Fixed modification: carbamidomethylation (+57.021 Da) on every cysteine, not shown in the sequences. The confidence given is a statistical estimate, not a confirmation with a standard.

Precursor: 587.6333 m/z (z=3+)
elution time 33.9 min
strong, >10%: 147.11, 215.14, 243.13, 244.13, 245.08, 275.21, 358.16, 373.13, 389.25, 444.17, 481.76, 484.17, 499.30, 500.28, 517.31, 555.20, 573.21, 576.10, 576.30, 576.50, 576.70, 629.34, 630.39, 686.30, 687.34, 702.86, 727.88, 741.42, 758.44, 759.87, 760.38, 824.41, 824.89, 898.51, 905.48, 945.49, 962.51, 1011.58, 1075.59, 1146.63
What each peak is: 147.11 is y1 +K | 389.25 is y2 +K(+114.04) | 517.31 is y3 +Q | 630.39 is y4 +L | 758.44 is y5 +Q | 905.48 is y6 +M(+15.99) | 962.51 is y7 +G | 481.76 is y7^2 | 1075.59 is y8 +L | 1146.63 is y9 +A | 759.87 is y12^2 +DEQ | 824.41 is y13^2 +E | 243.13 is b2 +IE | 358.16 is b3 +D | 686.30 is b6 +EQA | 499.30 is y3-H2O | 500.28 is y3-NH3 | 741.42 is y5-NH3 | 898.51 is y7-CH4SO | 945.49 is y7-NH3 | 629.34 is y10-NH3^2 | 727.88 is y12-CH4SO^2 | 215.14 is a2 | 245.08 is internal ED | 373.13 is internal DEQ | 444.17 is internal DEQA | 760.38 is y12^2+i
Match: IEDEQALGM(+15.99)QLQK(+114.04)K (confidence 99%)
Mods: oxidation on M9 and a diglycine remnant of ubiquitin on K13 | Error: +0.4 ppm | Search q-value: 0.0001 | Precursor neutral mass: 1759.878 Da | Stretches of unproven order: E4-Q5

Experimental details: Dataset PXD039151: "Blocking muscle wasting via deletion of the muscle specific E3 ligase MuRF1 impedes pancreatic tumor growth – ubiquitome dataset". The sample is from Mus musculus. The sample: material: tibialis anterior muscle (pooled); extract: diGly (K-ε-GG) ubiquitin remnant peptide enrichment. Protease for the digest: trypsin. Peptides were fragmented with HCD and the spectra were recorded on Orbitrap Fusion Lumos.